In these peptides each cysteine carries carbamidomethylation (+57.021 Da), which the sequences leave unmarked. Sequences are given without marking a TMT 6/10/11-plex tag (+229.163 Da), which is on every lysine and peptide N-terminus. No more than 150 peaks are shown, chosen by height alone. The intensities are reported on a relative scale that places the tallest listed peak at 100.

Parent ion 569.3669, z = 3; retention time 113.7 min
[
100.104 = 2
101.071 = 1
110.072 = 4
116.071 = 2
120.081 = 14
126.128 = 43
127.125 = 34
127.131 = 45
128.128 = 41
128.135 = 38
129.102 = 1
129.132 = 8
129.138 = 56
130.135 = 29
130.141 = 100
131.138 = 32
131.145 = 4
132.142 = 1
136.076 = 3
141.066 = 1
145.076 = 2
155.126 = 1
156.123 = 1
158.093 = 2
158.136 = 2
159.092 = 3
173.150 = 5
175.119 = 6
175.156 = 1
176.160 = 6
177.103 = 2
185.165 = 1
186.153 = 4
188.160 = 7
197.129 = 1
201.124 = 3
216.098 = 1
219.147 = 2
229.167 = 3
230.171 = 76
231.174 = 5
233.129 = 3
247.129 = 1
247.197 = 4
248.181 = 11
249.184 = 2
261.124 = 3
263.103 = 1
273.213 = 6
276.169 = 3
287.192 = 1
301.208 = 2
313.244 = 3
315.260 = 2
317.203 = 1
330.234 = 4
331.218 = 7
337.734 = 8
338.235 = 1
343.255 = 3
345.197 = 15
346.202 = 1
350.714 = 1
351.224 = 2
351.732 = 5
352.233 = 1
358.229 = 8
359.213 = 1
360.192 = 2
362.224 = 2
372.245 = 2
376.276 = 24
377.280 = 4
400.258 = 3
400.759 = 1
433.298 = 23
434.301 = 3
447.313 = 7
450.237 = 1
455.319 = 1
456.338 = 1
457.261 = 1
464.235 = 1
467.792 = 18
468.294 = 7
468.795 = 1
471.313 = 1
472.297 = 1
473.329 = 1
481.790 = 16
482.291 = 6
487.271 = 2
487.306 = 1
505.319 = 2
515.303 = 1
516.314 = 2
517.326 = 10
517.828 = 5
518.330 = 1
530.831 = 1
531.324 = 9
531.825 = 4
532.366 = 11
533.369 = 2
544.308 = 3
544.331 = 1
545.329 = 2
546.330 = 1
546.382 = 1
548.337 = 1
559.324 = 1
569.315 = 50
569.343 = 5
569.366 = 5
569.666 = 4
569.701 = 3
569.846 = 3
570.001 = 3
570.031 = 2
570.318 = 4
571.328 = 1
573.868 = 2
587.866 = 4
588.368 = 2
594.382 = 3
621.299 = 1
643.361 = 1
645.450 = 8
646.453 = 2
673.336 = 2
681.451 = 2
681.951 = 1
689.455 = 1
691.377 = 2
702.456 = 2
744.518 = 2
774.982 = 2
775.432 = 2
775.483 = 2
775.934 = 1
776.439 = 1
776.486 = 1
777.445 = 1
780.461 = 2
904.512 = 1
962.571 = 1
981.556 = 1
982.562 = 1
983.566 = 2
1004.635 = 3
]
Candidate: DKPYVLVGK [secure]
PTMs: only the fixed ones; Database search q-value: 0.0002; Neutral mass: 1705.079 Da
Matched peaks: tag reporter at 130.14, cleaved tag at 230.17, tag reporter at 129.14, tag reporter at 127.13, tag reporter at 126.13, tag reporter at 128.13, tag reporter at 128.14, tag reporter at 127.13, tag reporter at 131.14, tag reporter at 130.14, y1 at 376.28, y2 at 433.30, b4²⁺ at 481.79, b1 at 345.20, y3 at 532.37, b5²⁺ at 531.32, y4 at 645.45, tag reporter at 129.13, b4²⁺+i at 482.29, b2²⁺ at 351.73, cleaved tag+i at 231.17, precursor³⁺ at 569.37, b6²⁺ at 587.87, b5²⁺+i at 531.83, tag reporter at 131.15, y1+i at 377.28, y2+i at 434.30, y7 at 1004.64, precursor³⁺+i at 569.70, immonium Y at 136.08, b3²⁺ at 400.26, int(PYV) at 360.19, b6²⁺+i at 588.37, y3+i at 533.37, y4+i at 646.45, y8²⁺ at 681.45, b2 at 702.46, y5 at 744.52, precursor³⁺+2i at 570.03, b1+i at 346.20, a1 at 317.20, b4 at 962.57, y8²⁺+i at 681.95, tag reporter+i at 132.14, b3²⁺+i at 400.76, b2²⁺+i at 352.23

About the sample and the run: Cleavage enzyme: trypsin. Instrument: Q Exactive HF (fragmentation by HCD).